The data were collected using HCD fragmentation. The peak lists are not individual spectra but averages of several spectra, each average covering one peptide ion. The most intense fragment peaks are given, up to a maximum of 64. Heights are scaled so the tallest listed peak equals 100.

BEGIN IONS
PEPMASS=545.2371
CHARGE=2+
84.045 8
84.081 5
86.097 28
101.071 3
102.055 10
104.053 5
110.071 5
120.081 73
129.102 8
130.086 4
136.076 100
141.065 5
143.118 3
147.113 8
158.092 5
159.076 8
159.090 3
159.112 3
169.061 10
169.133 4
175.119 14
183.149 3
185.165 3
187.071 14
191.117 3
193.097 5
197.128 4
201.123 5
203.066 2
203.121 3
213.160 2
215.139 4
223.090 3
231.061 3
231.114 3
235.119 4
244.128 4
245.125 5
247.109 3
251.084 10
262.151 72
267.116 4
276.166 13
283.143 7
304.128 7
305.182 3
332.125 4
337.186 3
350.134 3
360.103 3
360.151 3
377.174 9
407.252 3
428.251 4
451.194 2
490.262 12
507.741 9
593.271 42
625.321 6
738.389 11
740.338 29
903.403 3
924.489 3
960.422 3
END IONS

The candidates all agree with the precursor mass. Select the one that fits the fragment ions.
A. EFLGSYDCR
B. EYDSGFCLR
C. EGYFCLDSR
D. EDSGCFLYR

Choice C (EGYFCLDSR).

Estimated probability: 99%
Ion assignments:
84.045 imm(E-H2O)
86.097 imm(L/I)
102.055 a1
120.081 imm(F)
136.076 imm(Y)
158.092 y1-NH3
159.076 a2
169.061 b2-H2O
175.119 y1
187.071 b2
203.066 internal-DS
223.090 internal-FC-CO
245.125 y2-NH3
251.084 internal-FC
262.151 y2
332.125 b3-H2O
350.134 b3
360.151 y3-NH3
377.174 y3
490.262 y4
593.271 y5
740.338 y6
903.403 y7
960.422 y8